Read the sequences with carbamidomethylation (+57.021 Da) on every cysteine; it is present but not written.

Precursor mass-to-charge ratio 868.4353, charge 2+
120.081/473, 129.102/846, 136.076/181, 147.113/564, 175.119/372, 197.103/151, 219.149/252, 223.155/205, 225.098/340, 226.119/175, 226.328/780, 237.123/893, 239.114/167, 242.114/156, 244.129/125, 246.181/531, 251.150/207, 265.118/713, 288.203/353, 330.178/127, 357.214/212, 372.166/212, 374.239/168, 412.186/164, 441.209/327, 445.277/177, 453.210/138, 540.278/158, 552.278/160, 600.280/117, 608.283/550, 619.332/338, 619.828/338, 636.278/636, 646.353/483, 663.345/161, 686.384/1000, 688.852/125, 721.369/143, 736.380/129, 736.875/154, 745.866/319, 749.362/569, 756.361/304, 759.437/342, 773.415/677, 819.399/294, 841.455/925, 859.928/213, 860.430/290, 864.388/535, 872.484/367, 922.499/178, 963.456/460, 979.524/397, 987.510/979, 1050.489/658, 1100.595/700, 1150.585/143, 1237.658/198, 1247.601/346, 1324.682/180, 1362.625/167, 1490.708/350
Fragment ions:
120.081,immonium F
129.102,y1-H2O
136.076,immonium Y
147.113,y1
197.103,SH-CO internal
223.155,HI-CO internal
225.098,SH internal
237.123,a2
242.114,SPG internal
246.181,y2
251.150,HI internal
265.118,b2
357.214,y3-NH3
372.166,FSH internal
374.239,y3
412.186,b3
441.209,PGSAQ internal
445.277,y4
453.210,SHID internal
540.278,PGSAQV internal
608.283,a5
619.332,y12++
619.828,y12++ 13C
636.278,b5
686.384,y7
721.369,a6
736.380,y14++
749.362,b6
773.415,y8
859.928,parent-NH3++
860.430,parent-NH3++ 13C
864.388,b7
872.484,y9
963.456,b8
987.510,y10
1050.489,b9
1100.595,y11
1237.658,y12
1324.682,y13
1362.625,b13
Proposed sequence: TYFSHIDVSPGSAQVK
Reliability: 0.99
Mods: none
Precursor error: -1.0 ppm
Measured neutral mass: 1734.856 Da

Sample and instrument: This one is from Rattus norvegicus. The study asks how androgen deprivation by orchiectomy changes the visual cortex proteome of male Brown Norway rats. It also tests whether brain-targeted estradiol delivery from DHED prodrug eye drops reverses these changes. The discovery comparison is intact (naive) versus orchiectomized rats, n=5 each; a second set compares orchiectomized rats given DHED or vehicle eye drops for 21 days. Cleaved with trypsin. The data come from Orbitrap Exploris 480.